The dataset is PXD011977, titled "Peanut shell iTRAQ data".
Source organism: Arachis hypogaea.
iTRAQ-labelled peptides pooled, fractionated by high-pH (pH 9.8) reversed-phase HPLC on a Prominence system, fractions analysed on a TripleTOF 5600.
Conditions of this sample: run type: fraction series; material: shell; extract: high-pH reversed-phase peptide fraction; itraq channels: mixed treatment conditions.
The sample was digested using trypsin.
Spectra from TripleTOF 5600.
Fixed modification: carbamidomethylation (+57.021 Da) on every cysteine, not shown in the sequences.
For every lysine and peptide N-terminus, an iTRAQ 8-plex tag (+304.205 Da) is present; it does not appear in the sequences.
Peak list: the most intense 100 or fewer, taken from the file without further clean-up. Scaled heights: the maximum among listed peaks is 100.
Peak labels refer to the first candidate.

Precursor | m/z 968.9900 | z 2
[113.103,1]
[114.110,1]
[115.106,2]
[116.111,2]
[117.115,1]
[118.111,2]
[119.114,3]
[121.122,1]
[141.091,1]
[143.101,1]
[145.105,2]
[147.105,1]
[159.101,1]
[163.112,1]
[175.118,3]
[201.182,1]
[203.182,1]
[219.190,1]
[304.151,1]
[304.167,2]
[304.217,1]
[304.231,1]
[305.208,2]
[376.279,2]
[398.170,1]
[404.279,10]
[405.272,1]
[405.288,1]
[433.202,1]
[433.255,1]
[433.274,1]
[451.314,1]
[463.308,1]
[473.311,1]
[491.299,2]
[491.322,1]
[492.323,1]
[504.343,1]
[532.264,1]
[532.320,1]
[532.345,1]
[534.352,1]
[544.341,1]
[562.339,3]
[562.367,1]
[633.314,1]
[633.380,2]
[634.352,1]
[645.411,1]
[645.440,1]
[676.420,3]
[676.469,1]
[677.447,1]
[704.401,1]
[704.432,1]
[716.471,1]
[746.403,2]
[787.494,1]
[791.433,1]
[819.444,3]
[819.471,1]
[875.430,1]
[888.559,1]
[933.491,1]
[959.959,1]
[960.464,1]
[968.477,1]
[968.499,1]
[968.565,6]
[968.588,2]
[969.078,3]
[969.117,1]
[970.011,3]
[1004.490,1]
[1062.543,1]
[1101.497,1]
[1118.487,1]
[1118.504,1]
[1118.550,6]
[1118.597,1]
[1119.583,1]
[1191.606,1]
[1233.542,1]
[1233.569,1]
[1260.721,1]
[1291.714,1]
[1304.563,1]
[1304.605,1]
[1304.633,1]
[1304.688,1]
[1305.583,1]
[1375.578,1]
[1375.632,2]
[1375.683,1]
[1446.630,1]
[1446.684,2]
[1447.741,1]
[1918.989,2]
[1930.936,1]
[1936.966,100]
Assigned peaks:
y1	175.118
y2	304.167
y3	433.202
y4	532.264
y5	633.314
y6	746.403
y7	875.430
y8	1004.490
y9	1118.550
y10	1233.569
y11	1304.605
y12	1375.632
y13	1446.684
b1	404.279
b2	491.322
b3	562.339
b4	633.380
b5	704.432
b6	819.444
b7	933.491
b8	1062.543
y9-NH3	1101.497
b3-H2O	544.341
a1	376.279
a3	534.352
p-NH3 2+	960.464
p	1936.966
reporter ion	113.103
reporter ion	114.110
reporter ion	115.106
reporter ion	116.111
reporter ion	117.115
reporter ion	118.111
reporter ion	119.114
reporter ion	121.122
Leading candidate: VSAAADNEELTVEER [near certain, 99%]
Calculated monoisotopic mass: 1935.9692 Da | Error: -1.9 ppm | Backbone bonds with an ion: 14 of 14 | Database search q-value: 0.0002